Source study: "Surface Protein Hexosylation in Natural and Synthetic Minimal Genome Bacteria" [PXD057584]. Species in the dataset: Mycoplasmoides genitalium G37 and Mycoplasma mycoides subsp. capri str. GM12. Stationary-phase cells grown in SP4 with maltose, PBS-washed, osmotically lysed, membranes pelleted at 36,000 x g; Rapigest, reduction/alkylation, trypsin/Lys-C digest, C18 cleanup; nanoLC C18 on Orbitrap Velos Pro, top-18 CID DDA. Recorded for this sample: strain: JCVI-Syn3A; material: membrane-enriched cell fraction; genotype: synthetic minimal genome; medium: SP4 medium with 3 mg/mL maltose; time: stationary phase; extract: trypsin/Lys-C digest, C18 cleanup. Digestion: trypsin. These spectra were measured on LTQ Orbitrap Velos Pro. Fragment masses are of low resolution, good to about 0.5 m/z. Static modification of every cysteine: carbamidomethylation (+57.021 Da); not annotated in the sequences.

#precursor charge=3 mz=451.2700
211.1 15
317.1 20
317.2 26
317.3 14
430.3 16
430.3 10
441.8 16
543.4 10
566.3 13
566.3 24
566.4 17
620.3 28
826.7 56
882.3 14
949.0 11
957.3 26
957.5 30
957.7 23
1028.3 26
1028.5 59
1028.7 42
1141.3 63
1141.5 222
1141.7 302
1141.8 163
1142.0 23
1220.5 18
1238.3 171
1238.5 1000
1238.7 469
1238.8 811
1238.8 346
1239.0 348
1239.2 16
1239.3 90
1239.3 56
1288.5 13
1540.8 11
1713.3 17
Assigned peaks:
| m/z | ion |
|---|---|
| 957.5 | y8 |
| 1028.5 | y9 |
| 1141.7 | y10 |
| 1238.5 | y11 |
| 620.3 | y11 2+ |
| 211.1 | b2 |
What it could be:
1. IPIAPLTEDVRK (good)
PTMs: none
Monoisotopic mass: 1350.7871 Da
Error: +0.8 ppm
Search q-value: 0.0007
Residues the ladder does not order: P5-K12